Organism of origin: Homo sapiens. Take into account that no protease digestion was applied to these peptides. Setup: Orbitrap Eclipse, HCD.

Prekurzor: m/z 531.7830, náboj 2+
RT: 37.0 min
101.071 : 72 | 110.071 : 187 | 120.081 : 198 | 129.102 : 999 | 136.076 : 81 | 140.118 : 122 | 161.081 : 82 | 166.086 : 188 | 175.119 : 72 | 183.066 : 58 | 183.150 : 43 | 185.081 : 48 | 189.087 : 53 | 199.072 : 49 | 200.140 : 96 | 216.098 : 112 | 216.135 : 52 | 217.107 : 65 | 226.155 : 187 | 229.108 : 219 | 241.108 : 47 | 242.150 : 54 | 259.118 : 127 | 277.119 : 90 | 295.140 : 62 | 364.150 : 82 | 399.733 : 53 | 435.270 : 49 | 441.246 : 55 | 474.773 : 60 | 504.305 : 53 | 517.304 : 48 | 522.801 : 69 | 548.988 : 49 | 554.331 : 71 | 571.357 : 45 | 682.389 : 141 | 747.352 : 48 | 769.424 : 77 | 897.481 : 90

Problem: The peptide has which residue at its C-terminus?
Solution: That is phenylalanine (F).

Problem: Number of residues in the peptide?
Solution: Length: 9 residues.

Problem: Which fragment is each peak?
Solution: y(1) +F 166.09, b(2) +KP 226.16, b(4) +SQ 441.25, b(5) +L 554.33, b(6) +Q 682.39, b(7) +S 769.42, b(8) +Q 897.48, y(2)-NH3 277.12, y(3)-NH3 364.15, imm Q 101.07, imm F 120.08

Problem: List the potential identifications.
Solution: {"KPSQLQSQF": "firm"}

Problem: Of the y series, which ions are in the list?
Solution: y1.

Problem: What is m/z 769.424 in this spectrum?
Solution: The ion at m/z 769.424 is b(7), corresponding to the first 7 residues (KPSQLQS), charge 1+.

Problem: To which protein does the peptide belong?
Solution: Superkiller complex protein 2 (SKIC2, Q15477), residues 736 to 744.